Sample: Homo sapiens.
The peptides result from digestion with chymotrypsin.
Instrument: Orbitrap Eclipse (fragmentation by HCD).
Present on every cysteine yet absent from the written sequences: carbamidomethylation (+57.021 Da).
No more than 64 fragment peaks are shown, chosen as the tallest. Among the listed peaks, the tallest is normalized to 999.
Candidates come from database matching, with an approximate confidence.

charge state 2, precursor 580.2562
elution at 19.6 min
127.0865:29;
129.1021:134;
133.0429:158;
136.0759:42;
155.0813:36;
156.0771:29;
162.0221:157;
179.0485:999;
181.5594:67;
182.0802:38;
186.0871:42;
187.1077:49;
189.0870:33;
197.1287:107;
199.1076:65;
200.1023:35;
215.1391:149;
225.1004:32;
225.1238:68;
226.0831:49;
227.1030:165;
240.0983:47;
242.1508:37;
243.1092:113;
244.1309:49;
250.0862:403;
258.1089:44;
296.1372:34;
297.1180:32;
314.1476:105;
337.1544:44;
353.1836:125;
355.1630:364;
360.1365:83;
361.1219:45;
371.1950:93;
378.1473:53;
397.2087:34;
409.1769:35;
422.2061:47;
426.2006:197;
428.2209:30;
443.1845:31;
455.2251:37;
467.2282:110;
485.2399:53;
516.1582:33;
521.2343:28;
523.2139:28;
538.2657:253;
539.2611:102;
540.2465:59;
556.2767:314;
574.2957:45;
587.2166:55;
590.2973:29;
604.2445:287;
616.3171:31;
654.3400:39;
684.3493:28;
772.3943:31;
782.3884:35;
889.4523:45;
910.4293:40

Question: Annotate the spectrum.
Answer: 179.05: y1 +C, 250.09: y2 +A, 378.15: y3 +Q, 604.24: y5 +PE, 371.20: b3 +EIQ, 485.24: b4 +N, 556.28: b5 +A, 910.43: b8 +PEQ, 360.14: y3-H2O, 361.12: y3-NH3, 587.22: y5-NH3, 225.12: b2-H2O, 353.18: b3-H2O, 467.23: b4-H2O, 538.27: b5-H2O, 215.14: a2, 186.09: int NA, 199.11: int PE-CO, 200.10: int QA, 227.10: int PE, 240.10: int EQ-H2O, 242.15: int IQ, 243.11: int QN, 258.11: int EQ, 314.15: int QNA, 337.15: int PEQ-H2O, 355.16: int PEQ, 426.20: int APEQ, 133.04: imm. C(cam)

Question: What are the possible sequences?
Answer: EIQNAPEQAC
ID confidence: firm

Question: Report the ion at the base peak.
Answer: The identity of the m/z 179.0485 peak is y1: the last residue (C), charge 1+.

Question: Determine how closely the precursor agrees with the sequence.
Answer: +0.3 ppm, based on a calculated m/z of 580.2560.